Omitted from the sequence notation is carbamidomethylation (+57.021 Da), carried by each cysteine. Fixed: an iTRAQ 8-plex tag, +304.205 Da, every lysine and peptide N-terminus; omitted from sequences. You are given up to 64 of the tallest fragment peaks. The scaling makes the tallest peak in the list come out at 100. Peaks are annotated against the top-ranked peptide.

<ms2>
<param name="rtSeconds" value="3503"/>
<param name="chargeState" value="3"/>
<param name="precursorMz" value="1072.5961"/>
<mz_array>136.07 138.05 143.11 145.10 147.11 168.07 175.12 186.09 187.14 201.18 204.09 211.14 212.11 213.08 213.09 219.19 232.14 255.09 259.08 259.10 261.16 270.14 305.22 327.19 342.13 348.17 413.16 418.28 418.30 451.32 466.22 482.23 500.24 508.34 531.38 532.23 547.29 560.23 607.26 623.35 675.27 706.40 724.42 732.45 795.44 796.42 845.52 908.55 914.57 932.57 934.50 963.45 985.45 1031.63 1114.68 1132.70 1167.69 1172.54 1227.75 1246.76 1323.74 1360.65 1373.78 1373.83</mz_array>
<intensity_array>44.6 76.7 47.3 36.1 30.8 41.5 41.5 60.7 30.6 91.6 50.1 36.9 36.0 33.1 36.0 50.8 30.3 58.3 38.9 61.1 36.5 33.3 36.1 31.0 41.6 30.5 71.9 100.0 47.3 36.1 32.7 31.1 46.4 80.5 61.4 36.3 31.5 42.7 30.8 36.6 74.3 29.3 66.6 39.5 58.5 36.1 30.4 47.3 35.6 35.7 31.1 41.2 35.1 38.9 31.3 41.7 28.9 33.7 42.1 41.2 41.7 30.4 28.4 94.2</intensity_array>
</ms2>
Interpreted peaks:
ion	m/z
y1 +K	451.32
y2 +G	508.34
y4 +TD	724.42
y5 +A	795.44
b1 +I	418.30
b2 +I	531.38
b5 +GGS	732.45
b7 +LS	932.57
b8 +V	1031.63
b9 +T	1132.70
b11 +LQ	1373.83
y4-H2O	706.40
b7-H2O	914.57
b9-H2O	1114.68
b10-H2O	1227.75
int PDE	342.13
int PDEA	413.16
First choice: IIGGSLSVTLQPDEAFDFILATDGK, probability 90%
Modifications: only the fixed ones
Elemental formula: C132[13C]14H235N33[15N]2O45
Calculated mass: 3214.7587 Da
Error: +2.4 ppm
Share of listed intensity explained: 30%
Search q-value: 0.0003
Protein match: Subtilisin-like protease (Ahy_B04g073476, A0A444ZQH8)
Taxon: Arachis hypogaea
Precursor neutral mass: 3214.766 Da
Order taken from the database: G3-S5, L6-S7, L10-Q11, P12-L20, T22-D23

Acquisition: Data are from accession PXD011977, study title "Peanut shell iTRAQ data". Derived from Arachis hypogaea. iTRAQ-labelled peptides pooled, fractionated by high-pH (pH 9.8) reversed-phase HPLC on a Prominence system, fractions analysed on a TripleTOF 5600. Experimental condition: run type: fraction series; material: shell; extract: high-pH reversed-phase peptide fraction; itraq channels: mixed treatment conditions. enzyme=trypsin. Source instrument: TripleTOF 5600.